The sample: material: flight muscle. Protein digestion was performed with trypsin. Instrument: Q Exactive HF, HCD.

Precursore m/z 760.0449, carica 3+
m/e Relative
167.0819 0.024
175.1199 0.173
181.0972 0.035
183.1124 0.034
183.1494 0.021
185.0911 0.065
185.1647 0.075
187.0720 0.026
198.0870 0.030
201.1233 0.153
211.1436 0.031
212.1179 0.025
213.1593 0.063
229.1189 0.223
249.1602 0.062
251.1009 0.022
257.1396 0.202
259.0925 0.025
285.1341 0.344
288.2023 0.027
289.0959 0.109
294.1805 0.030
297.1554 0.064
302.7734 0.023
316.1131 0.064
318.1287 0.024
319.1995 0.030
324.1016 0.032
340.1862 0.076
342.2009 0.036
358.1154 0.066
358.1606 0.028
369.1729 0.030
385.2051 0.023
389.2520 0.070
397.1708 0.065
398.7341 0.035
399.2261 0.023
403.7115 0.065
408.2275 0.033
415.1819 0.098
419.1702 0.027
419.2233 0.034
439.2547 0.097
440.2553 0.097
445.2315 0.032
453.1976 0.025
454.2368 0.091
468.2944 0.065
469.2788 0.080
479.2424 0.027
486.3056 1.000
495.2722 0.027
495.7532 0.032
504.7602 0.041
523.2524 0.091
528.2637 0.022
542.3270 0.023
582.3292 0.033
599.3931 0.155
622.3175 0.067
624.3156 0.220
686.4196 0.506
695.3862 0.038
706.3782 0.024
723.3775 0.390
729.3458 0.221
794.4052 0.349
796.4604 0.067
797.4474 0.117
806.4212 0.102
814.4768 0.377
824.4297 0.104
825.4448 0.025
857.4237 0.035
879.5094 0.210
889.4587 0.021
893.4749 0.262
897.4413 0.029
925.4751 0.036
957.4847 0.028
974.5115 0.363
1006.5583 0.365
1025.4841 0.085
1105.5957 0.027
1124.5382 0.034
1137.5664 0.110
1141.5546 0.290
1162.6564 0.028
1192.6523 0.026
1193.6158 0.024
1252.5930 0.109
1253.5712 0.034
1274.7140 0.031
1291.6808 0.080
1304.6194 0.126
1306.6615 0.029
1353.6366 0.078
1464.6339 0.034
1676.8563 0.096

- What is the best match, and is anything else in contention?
  #1 HFPLEVTTTDYC(+57.02)QSLPTIR (confidence 99%)

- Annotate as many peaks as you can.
  y1 = 175.1199; VT-H2O internal = 183.1124; PL-CO internal = 183.1494; VT internal = 201.1233; PL internal = 211.1436; EV internal = 229.1189; a2 = 257.1396; b2 = 285.1341; y2 = 288.2023; C(+57.02)Q internal = 289.0959; TTD internal = 318.1287; YC(+57.02) internal = 324.1016; PLE internal = 340.1862; LEV internal = 342.2009; y3 = 389.2520; y7-H2O²⁺ = 398.7341; y7-NH3²⁺ = 399.2261; b7-H2O²⁺ = 403.7115; PLEV internal = 439.2547; b8-H2O²⁺ = 454.2368; y4-H2O = 468.2944; y4-NH3 = 469.2788; y8-NH3²⁺ = 479.2424; y4 = 486.3056; b4 = 495.2722; b9-H2O²⁺ = 504.7602; y5 = 599.3931; b5 = 624.3156; y6 = 686.4196; a6 = 695.3862; b6 = 723.3775; y7-H2O = 796.4604; y7-NH3 = 797.4474; b7-H2O = 806.4212; y7 = 814.4768; b7 = 824.4297; b8 = 925.4751; y8-NH3 = 957.4847; y8 = 974.5115; y9 = 1137.5664; b10 = 1141.5546; y10 = 1252.5930; b11 = 1304.6194; y11 = 1353.6366; b12 = 1464.6339